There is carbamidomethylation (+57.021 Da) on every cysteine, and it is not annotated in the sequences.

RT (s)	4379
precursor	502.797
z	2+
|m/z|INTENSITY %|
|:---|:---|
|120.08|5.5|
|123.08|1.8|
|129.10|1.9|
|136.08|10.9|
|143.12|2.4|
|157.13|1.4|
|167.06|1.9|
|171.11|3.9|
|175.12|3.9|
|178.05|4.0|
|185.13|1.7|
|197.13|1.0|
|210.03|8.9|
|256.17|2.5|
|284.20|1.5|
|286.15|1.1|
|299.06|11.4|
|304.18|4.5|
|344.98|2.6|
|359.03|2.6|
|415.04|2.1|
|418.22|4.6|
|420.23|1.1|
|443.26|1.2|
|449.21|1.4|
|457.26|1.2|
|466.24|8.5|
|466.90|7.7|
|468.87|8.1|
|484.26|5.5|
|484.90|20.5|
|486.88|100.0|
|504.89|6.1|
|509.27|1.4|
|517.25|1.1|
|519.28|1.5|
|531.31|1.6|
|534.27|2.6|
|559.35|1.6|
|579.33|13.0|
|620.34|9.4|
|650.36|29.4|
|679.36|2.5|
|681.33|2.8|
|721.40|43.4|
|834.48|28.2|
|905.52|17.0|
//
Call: VALAALYQR (99%)
Chemical formula: C46H77N13O12
Calculated mass: 1003.5815 Da
Matched intensity: 43%
Bonds covered: 7 of 8
From protein: Uncharacterized protein (CHLRE_07g340850v5, A8ITR3)
Protein positions: 585-593
Order taken from the database: Y7-Q8
Annotation:
  721.40 y6
  650.36 y5
  834.48 y7
  905.52 y8
  579.33 y4
  136.08 immonium Y
  466.24 y3
  171.11 b2
  175.12 y1
  256.17 internal ALA
  143.12 a2
  185.13 internal AL
  284.20 b3
  449.21 y3-NH3
  157.13 internal AL-CO
  286.15 y2-NH3

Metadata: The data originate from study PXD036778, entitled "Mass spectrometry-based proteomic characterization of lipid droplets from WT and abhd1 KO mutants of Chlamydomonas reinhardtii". The biological material was derived from Chlamydomonas reinhardtii. Digestion protease: trypsin. Run on Q Exactive HF.